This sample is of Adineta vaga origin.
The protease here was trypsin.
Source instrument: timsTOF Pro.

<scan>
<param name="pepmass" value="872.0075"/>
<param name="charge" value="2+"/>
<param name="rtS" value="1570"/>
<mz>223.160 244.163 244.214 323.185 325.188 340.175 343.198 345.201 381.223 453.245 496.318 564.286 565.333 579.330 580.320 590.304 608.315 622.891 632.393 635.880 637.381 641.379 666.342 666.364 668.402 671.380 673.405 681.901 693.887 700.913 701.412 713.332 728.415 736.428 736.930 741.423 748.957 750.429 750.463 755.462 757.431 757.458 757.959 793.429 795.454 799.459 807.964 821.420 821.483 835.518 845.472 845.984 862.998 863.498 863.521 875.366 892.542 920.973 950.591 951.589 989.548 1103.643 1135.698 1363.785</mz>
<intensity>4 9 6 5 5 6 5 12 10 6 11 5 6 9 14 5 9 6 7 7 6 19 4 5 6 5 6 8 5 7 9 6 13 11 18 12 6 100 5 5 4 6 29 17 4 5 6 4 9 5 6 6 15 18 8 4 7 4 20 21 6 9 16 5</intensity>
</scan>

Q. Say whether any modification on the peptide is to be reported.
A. None.

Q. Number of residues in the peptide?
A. 16 residues.

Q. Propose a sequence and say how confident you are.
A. TQIGAHGKPVIFLHPK [high, 99%]

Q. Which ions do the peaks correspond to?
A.
- 244.163: y2+
- 323.185: int. HGK
- 325.188: b3-H2O+
- 343.198: b3+
- 381.223: y3+
- 453.245: b5-H2O+
- 580.320: a6+
- 590.304: b6-H2O+
- 608.315: b6+
- 641.379: y5+
- 681.901: b13++
- 700.913: y13++
- 701.412: y13++ isotope
- 741.423: b14-H2O++
- 750.429: b14++
- 757.458: y14++
- 793.429: b8+
- 821.483: y15++
- 862.998: precursor-H2O++
- 863.498: precursor-NH3++
- 950.591: y8+
- 951.589: y8+ isotope
- 989.548: b10+
- 1135.698: y10+

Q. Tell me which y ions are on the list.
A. y2, y3, y5, y8, y10, y13, y14 and y15.

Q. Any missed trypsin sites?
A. There are none.